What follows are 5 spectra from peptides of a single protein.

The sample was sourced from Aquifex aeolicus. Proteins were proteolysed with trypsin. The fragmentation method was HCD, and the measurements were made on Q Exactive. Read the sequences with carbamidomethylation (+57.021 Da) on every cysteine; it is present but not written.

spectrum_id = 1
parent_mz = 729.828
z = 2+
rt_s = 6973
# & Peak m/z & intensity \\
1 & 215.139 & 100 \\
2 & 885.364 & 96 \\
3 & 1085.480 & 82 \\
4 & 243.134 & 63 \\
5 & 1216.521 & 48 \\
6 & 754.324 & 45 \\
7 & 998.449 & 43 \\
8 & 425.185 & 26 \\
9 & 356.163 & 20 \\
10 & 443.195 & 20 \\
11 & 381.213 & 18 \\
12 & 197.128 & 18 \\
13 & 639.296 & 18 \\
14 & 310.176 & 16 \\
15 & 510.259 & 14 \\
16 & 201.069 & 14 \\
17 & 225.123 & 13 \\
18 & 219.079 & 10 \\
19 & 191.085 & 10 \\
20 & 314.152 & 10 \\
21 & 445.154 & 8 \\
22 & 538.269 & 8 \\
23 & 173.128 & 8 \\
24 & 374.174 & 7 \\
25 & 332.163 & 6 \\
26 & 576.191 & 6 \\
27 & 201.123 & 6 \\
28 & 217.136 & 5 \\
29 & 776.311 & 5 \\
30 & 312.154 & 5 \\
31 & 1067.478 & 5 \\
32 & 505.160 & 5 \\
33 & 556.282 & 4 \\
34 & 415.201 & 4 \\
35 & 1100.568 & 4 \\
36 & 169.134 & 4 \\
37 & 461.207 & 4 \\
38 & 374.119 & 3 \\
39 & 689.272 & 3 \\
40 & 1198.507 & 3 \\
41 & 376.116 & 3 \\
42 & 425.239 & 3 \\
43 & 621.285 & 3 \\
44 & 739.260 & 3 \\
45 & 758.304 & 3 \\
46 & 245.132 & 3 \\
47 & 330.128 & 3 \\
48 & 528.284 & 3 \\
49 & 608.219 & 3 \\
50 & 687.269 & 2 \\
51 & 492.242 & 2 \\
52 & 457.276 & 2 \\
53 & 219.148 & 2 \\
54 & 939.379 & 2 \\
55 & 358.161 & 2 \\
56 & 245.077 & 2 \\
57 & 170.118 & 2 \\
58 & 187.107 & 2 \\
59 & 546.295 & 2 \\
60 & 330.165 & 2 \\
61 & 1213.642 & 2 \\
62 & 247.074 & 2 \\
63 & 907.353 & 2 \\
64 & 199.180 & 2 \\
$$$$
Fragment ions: y2 = 310.176 | y3 = 381.213 | y4 = 510.259 | y5 = 639.296 | y6 = 754.324 | y7 = 885.364 | y8 = 998.449 | y9 = 1085.480 | y10 = 1216.521 | b2 = 243.134 | b3 = 374.174 | b4 = 461.207 | y4-H2O = 492.242 | y5-H2O = 621.285 | y9-H2O = 1067.478 | y10-H2O = 1198.507 | b2-H2O = 225.123 | b3-H2O = 356.163 | b5-H2O = 556.282 | a2 = 215.139 | internal-SL-CO = 173.128 | internal-MS-CO = 191.085 | internal-MS-H2O = 201.069 | internal-SL = 201.123 | internal-LM-CO = 217.136 | internal-MS = 219.079 | internal-DE = 245.077 | internal-LM = 245.132 | internal-MD = 247.074 | internal-LMS-H2O = 314.152 | internal-EEA = 330.128 | internal-LMS = 332.163 | internal-DEE = 374.119 | internal-MDE = 376.116 | internal-DEEA = 445.154 | internal-MDEE = 505.160
Suggested sequence: ELMSLMDEEAYK (99%)

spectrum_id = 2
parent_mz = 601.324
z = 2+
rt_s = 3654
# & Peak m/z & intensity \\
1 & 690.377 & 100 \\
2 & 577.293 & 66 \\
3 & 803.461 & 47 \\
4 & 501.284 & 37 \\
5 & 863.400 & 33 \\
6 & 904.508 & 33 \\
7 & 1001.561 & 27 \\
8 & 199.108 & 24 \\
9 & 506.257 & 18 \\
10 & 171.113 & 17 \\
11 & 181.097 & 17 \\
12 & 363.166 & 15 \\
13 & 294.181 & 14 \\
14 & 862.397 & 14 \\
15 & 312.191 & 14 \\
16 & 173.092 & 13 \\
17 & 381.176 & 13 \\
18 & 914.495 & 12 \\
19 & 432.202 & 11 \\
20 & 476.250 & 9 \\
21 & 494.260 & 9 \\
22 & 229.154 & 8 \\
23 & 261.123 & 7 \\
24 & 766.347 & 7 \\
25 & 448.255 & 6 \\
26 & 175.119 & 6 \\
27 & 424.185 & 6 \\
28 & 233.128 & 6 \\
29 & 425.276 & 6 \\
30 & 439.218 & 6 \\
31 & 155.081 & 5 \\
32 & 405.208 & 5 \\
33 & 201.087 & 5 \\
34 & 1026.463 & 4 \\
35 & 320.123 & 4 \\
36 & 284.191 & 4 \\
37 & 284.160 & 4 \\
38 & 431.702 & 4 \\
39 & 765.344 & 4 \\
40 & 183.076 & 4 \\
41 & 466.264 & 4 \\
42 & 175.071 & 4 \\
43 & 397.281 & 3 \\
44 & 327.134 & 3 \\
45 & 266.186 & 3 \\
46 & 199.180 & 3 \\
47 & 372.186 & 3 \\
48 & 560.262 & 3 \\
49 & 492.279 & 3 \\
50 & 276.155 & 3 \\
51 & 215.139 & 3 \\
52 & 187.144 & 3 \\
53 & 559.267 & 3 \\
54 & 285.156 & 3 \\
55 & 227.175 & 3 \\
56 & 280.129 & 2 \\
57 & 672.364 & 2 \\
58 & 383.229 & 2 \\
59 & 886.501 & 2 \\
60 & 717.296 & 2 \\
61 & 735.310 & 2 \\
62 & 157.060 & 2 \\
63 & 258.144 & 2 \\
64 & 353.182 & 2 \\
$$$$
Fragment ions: y1 = 175.119 | y3 = 405.208 | y4 = 506.257 | y5 = 577.293 | y6 = 690.377 | y7 = 803.461 | y8 = 904.508 | y9 = 1001.561 | y9++ = 501.284 | b2 = 201.087 | y5-NH3 = 560.262 | y6-H2O = 672.364 | y8-H2O = 886.501 | y9-H2O++ = 492.279 | b2-H2O = 183.076 | b3-H2O = 280.129 | b4-H2O = 381.176 | b5-H2O = 494.260 | a2 = 173.092 | internal-PT-CO = 171.113 | internal-PT-H2O = 181.097 | internal-TI-CO = 187.144 | internal-PT = 199.108 | internal-II-CO = 199.180 | internal-TI = 215.139 | internal-II = 227.175 | internal-PTI-H2O = 294.181 | internal-PTI = 312.191 | internal-APTI = 383.229 | internal-PTII = 425.276
Suggested sequence: EAPTIIATTER (99%)

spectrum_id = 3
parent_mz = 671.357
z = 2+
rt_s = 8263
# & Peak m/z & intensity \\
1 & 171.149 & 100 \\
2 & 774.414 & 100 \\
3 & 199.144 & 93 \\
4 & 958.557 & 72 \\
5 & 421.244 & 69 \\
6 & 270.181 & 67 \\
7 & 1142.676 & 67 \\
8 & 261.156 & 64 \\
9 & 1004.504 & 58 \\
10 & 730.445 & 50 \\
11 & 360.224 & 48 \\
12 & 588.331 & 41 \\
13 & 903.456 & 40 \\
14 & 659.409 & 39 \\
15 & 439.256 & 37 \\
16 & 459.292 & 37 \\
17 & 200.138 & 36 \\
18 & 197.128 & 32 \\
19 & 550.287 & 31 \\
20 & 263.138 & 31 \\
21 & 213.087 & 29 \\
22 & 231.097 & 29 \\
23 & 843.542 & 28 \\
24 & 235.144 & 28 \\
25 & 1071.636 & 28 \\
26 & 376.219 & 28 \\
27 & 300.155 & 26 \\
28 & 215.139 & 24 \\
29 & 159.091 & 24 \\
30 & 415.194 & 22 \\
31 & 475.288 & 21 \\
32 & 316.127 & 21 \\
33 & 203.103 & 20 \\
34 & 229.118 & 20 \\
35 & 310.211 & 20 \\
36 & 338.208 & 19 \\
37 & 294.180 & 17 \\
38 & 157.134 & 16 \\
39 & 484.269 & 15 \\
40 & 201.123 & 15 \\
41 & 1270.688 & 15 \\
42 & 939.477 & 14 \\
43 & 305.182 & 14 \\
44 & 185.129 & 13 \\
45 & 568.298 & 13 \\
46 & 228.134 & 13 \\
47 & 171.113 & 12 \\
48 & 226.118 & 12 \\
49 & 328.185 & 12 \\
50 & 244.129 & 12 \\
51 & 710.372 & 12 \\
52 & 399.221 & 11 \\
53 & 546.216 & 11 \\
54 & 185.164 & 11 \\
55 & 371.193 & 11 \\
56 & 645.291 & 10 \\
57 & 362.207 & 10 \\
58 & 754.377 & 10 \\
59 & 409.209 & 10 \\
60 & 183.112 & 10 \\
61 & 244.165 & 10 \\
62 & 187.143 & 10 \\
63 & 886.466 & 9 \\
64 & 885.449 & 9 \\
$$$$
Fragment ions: y2 = 261.156 | y3 = 360.224 | y4 = 459.292 | y5 = 588.331 | y6 = 774.414 | y7 = 903.456 | y8 = 1004.504 | b3 = 338.208 | b4 = 439.256 | b5 = 568.298 | b6 = 754.377 | y2-NH3 = 244.129 | y7-H2O = 885.449 | b4-H2O = 421.244 | b5-H2O = 550.287 | a2 = 197.128 | a3 = 310.211 | internal-EVV = 328.185 | internal-WEV = 415.194 | internal-TEWE = 546.216 | W immonium = 159.091
Suggested sequence: (-17.03)-QLITEWEVVNK (99%)
Further peaks fit a co-eluting peptide: VVALDLAALVAGTK, charge 2, m/z 670.91; its peaks: b2 = 199.144 | b3 = 270.181 | y3 = 305.182 | y4 = 376.219 | y5 = 475.288 | y7 = 659.409 | y8 = 730.445 | y10 = 958.557 | y11 = 1071.636 | y12 = 1142.676

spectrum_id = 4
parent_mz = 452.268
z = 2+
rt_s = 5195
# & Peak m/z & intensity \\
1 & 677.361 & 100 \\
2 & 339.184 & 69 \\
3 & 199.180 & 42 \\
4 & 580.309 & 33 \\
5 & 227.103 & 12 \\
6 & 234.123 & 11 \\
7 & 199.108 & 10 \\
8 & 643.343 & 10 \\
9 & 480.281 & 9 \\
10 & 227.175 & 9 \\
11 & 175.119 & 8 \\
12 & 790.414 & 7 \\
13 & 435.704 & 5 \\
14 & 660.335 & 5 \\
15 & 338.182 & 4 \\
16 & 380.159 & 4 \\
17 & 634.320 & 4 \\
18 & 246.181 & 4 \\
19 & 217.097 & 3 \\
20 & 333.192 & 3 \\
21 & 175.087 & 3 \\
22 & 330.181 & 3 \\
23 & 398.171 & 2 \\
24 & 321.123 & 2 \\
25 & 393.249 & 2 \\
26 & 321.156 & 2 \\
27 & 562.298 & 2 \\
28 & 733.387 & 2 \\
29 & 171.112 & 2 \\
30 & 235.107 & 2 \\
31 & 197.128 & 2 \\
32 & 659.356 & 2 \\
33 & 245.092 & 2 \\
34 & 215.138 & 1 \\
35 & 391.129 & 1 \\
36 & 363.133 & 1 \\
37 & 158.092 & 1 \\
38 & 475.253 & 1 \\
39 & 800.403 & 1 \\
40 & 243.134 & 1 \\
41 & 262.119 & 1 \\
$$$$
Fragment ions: y1 = 175.119 | y2 = 338.182 | y4 = 580.309 | y5 = 677.361 | y5++ = 339.184 | b2 = 227.175 | y1-NH3 = 158.092 | y2-NH3 = 321.156 | y4-H2O = 562.298 | y5-H2O = 659.356 | y5-NH3 = 660.335 | y5-H2O++ = 330.181 | a2 = 199.180 | internal-PE-CO = 199.108 | internal-EL-CO = 215.138 | internal-PE = 227.103 | internal-EL = 243.134
Suggested sequence: LLPELYR (99%)

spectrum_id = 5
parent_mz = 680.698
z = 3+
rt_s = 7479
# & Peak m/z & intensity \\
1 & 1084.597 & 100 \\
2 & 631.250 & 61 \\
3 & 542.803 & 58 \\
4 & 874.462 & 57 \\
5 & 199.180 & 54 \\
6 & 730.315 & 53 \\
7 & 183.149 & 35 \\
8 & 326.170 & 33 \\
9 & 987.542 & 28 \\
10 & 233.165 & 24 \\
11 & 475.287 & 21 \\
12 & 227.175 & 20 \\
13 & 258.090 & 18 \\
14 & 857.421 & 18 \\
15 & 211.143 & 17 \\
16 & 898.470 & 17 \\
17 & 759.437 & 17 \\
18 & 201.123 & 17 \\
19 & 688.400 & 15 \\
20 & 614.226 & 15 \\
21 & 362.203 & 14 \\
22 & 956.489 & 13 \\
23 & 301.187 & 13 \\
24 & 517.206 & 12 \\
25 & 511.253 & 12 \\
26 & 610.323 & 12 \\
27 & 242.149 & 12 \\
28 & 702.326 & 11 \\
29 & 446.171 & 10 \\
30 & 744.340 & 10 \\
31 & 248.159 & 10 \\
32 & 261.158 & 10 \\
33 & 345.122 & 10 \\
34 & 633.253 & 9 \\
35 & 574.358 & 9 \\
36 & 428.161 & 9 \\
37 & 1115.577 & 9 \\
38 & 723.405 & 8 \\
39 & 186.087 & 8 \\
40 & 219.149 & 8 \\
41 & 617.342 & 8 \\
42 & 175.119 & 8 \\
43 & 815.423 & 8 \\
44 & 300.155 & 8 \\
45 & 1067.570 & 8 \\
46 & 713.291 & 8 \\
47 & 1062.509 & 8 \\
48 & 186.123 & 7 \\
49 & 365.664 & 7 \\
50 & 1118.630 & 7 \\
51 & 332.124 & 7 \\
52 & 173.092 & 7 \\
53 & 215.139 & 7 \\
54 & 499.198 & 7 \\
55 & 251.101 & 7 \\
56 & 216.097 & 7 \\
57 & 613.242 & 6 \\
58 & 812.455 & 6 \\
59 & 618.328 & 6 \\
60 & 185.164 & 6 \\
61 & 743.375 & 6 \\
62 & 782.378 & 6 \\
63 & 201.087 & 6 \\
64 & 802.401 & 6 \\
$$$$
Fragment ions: y2 = 248.159 | y3 = 362.203 | y4 = 475.287 | y5 = 574.358 | y6 = 688.400 | y7 = 759.437 | y8 = 874.462 | y9 = 987.542 | y10 = 1084.597 | y10++ = 542.803 | b2 = 227.175 | b7 = 743.375 | b8 = 857.421 | b9 = 956.489 | y3-NH3++ = 173.092 | y10-NH3 = 1067.570 | a2 = 199.180 | internal-IP-CO = 183.149 | internal-AN = 186.087 | internal-IP = 211.143 | internal-NT = 216.097 | internal-PC = 258.090 | internal-LDA = 300.155 | internal-PLD = 326.170 | internal-PCS = 345.122 | internal-PCST = 446.171 | internal-PLDAN = 511.253 | internal-PCSTA = 517.206 | internal-PLDANV = 610.323 | internal-PCSTAN = 631.250
Suggested sequence: IIPCSTANVPLDANVLNTK (99%)

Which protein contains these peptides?
2,5-diamino-6-ribosylamino-4(3H)-pyrimidinone 5'-phosphate reductase (ribD2, O66747).

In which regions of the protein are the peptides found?
ELMSLMDEEAYK (28-39), IIPCSTANVPLDANVLNTK (78-96), EAPTIIATTER (97-107), LLPELYR (136-142), QLITEWEVVNK (212-222).

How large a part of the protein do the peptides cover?
The covered part amounts to 60 of 224 residues (27%).